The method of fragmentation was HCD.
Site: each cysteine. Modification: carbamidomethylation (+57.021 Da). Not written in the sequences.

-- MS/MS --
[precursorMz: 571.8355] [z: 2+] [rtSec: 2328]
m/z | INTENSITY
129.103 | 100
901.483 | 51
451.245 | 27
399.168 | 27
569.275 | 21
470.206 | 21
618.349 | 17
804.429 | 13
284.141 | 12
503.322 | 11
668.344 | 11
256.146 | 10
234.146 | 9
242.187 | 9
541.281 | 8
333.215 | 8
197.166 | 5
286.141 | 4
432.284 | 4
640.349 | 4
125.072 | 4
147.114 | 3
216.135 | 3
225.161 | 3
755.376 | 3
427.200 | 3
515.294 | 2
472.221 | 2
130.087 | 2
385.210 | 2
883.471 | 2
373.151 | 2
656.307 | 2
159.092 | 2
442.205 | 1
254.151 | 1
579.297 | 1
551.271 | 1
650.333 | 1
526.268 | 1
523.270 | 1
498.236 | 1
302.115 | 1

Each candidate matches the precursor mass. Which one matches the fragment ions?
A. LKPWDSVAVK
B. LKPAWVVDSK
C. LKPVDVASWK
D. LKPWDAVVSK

Answer: D
The number of matched b and y ions is 9 for A, 7 for B, 6 for C and 12 for D.

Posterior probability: 0.99
Explained peaks:
mz,ion
129.103,y1-18
901.483,y8
451.245,y8^2+
399.168,int(PWD)
569.275,int(PWDAV)
470.206,int(PWDA)
618.349,y6
804.429,y7
284.141,int(PW)
503.322,y5
668.344,int(PWDAVV)
256.146,int(PW-28)
234.146,y2
242.187,b2
333.215,y3
286.141,int(DAV)
432.284,y4
640.349,b5
147.114,y1
216.135,y2-18
225.161,b2-17
515.294,y9^2+
472.221,int(WDAV)
130.087,y1-17
385.210,int(DAVV)
883.471,y8-18
373.151,int(WDA)
159.092,W immonium
302.115,int(WD)